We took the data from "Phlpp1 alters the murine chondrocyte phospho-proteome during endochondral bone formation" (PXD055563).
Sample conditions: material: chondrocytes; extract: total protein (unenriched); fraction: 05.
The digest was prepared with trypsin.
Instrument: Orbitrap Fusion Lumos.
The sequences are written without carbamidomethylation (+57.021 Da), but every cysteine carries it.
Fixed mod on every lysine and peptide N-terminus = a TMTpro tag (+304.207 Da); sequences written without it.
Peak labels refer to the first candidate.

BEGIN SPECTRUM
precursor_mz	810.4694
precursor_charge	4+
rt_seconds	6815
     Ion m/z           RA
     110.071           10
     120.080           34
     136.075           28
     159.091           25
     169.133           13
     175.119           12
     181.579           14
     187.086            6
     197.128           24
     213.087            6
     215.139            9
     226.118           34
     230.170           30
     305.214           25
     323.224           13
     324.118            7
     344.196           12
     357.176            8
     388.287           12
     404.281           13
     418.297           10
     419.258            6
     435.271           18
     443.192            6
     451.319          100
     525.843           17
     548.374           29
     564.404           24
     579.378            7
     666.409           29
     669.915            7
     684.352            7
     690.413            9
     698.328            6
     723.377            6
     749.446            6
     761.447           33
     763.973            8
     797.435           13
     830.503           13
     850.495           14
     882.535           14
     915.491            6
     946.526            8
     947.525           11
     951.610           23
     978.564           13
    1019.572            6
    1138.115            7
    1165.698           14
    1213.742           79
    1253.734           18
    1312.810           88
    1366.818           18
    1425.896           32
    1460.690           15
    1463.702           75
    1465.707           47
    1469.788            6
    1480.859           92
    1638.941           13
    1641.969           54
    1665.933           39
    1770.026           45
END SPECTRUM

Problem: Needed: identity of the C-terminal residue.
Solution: The residue is lysine (K).

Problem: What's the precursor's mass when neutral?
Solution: Computed: 3237.848 Da. Method: (m/z − 1.00728) × 4.

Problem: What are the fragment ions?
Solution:
451.32: y1 +K
579.38: y2 +Q
666.41: y3 +S
404.28: b1 +V
951.61: b3 +KD
525.84: b4++ +V
1213.74: b5 +Y
1312.81: b6 +V
1425.90: b7 +I
763.97: b8++ +T
1641.97: b9 +D
1770.03: b10 +Q
749.45: y4-CH4SO
850.50: y5-CH4SO
344.20: internal PVF
357.18: internal DQI
120.08: immonium F
136.08: immonium Y
305.21: intact tag

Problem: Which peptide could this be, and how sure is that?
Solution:
1. VKDVYVITDQIPVFVTM[Oxidation]SQK (prob. 0.99)
Further peaks fit a co-eluting peptide: KVNESSLNWPQLENIGNFIK, 4+, precursor 811.46. Ions: y2 564.40, y5 882.54, b6 1253.73, b7 1366.82, b8 1480.86